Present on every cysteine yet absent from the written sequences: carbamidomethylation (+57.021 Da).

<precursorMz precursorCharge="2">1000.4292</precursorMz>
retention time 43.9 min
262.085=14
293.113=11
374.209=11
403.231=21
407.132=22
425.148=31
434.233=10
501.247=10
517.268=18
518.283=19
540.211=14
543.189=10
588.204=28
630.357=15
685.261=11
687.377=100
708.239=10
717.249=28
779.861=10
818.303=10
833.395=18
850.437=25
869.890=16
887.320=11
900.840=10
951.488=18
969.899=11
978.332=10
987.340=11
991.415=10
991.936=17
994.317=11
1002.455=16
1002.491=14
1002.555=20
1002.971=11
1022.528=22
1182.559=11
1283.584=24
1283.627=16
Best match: CTYYETCATYGLNVER - secure
PTMs: only the fixed ones | Calculated monoisotopic mass: 1998.8452 Da | Backbone bonds with an ion: 12 of 15 | Neutral mass: 1998.844 Da | Order not shown by the fragments: C1-T2, V14-R16
Peak identities: b2 at 262.09; internal YE at 293.11; y3 at 403.23; b3-H2O at 407.13; b3 at 425.15; y4 at 517.27; b4 at 588.20; y5 at 630.36; y6 at 687.38; b5 at 717.25; b6 at 818.30; y7 at 850.44; y14++ at 869.89; y8 at 951.49; b7 at 978.33; p-H2O++ at 991.42; y9 at 1022.53; y10 at 1182.56; y11 at 1283.58

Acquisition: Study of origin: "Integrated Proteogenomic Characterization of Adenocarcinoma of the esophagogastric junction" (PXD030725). The sample was obtained from Homo sapiens. Sample conditions: material: esophagogastric junction tissue. Digested with trypsin. The experiment used autoflex as its mass spectrometer.